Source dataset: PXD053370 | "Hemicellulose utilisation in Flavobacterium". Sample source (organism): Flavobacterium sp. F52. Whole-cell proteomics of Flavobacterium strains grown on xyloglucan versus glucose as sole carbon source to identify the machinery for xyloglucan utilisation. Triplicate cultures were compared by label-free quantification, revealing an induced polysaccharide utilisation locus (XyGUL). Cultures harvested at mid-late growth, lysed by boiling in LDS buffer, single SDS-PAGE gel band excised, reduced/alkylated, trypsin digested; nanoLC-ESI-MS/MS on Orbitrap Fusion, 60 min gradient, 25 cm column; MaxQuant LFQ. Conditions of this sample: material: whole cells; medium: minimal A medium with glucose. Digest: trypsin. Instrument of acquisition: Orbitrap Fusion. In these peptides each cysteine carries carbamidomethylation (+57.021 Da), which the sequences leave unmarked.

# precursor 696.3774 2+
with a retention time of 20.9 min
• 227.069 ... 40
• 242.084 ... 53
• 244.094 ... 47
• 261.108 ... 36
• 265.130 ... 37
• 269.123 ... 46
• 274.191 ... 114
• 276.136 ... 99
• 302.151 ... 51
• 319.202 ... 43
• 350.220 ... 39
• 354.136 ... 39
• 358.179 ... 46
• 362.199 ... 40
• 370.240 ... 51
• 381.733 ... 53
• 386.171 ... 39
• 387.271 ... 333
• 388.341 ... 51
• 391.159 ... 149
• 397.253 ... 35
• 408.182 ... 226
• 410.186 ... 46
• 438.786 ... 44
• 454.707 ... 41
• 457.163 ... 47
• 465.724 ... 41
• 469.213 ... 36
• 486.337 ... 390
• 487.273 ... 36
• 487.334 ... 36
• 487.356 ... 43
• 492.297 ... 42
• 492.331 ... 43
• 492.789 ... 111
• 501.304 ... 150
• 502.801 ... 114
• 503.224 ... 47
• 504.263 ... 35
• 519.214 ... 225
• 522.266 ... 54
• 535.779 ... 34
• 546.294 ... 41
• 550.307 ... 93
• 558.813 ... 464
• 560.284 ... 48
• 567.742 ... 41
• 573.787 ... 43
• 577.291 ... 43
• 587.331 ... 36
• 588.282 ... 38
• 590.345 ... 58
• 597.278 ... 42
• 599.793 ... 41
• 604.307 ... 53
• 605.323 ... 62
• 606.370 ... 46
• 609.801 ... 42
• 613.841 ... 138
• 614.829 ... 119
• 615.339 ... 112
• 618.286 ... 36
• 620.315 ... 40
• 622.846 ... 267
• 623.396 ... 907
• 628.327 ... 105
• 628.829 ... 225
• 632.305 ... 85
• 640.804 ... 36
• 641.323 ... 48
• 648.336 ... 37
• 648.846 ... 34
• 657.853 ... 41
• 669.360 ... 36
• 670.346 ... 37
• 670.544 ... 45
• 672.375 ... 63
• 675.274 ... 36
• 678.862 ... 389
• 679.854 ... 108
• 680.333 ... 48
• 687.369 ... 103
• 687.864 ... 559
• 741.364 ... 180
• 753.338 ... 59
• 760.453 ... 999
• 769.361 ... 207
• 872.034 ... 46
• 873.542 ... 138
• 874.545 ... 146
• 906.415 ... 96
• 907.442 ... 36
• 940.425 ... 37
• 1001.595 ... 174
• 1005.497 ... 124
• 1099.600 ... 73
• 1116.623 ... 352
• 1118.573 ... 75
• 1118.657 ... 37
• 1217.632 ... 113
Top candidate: FQDQLHHVLVR (prob. 99%)
Elemental formula: C63H98N20O16
Calculated mass: 1390.7470 Da
Bonds covered: 10 of 10
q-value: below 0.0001
Residues whose order the peaks leave open: none
Ions assigned: y2 at 274.191; y3 at 387.271; y4 at 486.337; y5 at 623.396; y6 at 760.453; y7 at 873.542; y8 at 1001.595; y8²⁺ at 501.304; y9 at 1116.623; y9²⁺ at 558.813; y10²⁺ at 622.846; b2 at 276.136; b3 at 391.159; b4 at 519.214; b5 at 632.305; b6 at 769.361; b7 at 906.415; b8 at 1005.497; b9 at 1118.573; b10 at 1217.632; y3-NH3 at 370.240; y5-NH3 at 606.370; y8-NH3²⁺ at 492.789; y9-NH3 at 1099.600; y9-NH3²⁺ at 550.307; y10-H2O²⁺ at 613.841; a5 at 604.307; a6 at 741.364; precursor-H2O²⁺ at 687.369; precursor-NH3²⁺ at 687.864; int(QD) at 244.094; int(HVL) at 350.220; int(LHHV) at 487.273; y7 isotope at 874.545